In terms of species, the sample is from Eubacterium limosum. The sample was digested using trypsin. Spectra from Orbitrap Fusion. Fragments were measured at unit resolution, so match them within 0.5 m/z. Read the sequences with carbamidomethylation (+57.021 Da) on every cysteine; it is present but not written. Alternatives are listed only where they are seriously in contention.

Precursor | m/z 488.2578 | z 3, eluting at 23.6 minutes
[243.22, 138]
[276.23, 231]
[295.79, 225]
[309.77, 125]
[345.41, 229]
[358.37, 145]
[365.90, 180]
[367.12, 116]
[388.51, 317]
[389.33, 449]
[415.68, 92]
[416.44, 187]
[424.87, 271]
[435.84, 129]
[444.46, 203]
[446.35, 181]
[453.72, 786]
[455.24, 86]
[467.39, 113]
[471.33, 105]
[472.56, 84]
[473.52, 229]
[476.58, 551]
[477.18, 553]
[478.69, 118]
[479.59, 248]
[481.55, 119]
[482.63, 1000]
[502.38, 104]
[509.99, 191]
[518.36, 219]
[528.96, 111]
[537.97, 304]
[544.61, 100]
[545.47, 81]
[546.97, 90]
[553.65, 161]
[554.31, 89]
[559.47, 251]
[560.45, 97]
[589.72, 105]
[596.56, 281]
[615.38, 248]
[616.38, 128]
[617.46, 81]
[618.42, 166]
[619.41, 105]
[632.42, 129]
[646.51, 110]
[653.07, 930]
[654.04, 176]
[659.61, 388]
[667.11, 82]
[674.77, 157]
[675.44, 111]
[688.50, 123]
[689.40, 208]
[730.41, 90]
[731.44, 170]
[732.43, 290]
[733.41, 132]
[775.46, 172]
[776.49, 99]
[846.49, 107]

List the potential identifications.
{"LKEMIDTNEITR": 0.99}

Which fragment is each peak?
276.23 y(2), 365.90 b(6)++, 389.33 y(3), 424.87 y(7)++, 473.52 b(8)++, 481.55 y(8)++, 482.63 precursor-H2O+++, 502.38 b(4), 518.36 y(4), 537.97 b(9)++, 546.97 y(9)++, 615.38 b(5) or y(5)-NH3, 632.42 y(5), 675.44 y(11)++, 730.41 b(6)

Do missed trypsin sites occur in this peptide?
Yes: after K2 (1 in all).